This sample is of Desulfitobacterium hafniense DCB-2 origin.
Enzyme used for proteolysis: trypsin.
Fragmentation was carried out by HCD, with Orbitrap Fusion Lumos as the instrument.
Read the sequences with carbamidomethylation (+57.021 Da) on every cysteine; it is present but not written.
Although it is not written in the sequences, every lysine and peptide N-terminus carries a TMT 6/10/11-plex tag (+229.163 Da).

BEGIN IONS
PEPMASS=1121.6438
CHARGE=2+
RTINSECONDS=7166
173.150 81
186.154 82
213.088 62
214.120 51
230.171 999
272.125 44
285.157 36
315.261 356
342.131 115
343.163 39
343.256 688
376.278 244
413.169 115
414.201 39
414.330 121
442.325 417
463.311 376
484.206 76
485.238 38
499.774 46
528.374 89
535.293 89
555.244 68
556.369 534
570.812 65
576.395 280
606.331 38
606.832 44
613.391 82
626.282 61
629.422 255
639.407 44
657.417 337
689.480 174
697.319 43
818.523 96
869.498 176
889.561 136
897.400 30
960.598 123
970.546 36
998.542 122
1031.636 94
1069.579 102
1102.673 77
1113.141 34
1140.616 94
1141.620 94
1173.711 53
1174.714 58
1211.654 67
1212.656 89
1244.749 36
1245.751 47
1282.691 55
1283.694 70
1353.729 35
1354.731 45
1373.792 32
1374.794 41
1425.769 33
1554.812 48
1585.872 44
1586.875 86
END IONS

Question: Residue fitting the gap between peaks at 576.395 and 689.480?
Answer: Observed 113.085, residue mass 113.084, matched to leucine or isoleucine (L/I).

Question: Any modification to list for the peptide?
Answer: No modification to report.

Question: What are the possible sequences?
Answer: LVNTPDEAAAAAAEILSK - firm

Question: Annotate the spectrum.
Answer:
376.278  y(1)
463.311  y(2)
576.395  y(3)
689.480  y(4)
818.523  y(5)
889.561  y(6)
960.598  y(7)
1031.636  y(8)
1102.673  y(9)
1173.711  y(10)
1244.749  y(11)
1373.792  y(12)
1585.872  y(14)
343.256  b(1)
442.325  b(2)
556.369  b(3)
657.417  b(4)
869.498  b(6)
998.542  b(7)
1069.579  b(8)
1140.616  b(9)
1211.654  b(10)
1282.691  b(11)
1353.729  b(12)
639.407  b(4)-H2O
315.261  a(1)
414.330  a(2)
528.374  a(3)
629.422  a(4)
970.546  a(7)
1113.141  parent-NH3^2
213.088  int PD
214.120  int VN
272.125  int EAA
285.157  int AAAA
342.131  int PDE
343.163  int EAAA
413.169  int PDEA
484.206  int PDEAA
555.244  int PDEAAA
230.171  cleaved tag
1141.620  b(9) M+1
1174.714  y(10) M+1
1212.656  b(10) M+1
1245.751  y(11) M+1
1283.694  b(11) M+1
1354.731  b(12) M+1
1374.794  y(12) M+1

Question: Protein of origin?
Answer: Succinate--CoA ligase (ADP-forming) (Dhaf_3089, B8G051), residues 62 to 79.

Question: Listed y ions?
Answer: y1, y2, y3, y4, y5, y6, y7, y8, y9, y10, y11, y12 and y14.

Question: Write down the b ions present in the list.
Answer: b1, b2, b3, b4, b6, b7, b8, b9, b10, b11 and b12.

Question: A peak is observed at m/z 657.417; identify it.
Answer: The identity of the m/z 657.417 peak is b(4): the first 4 residues (LVNT), charge 1+.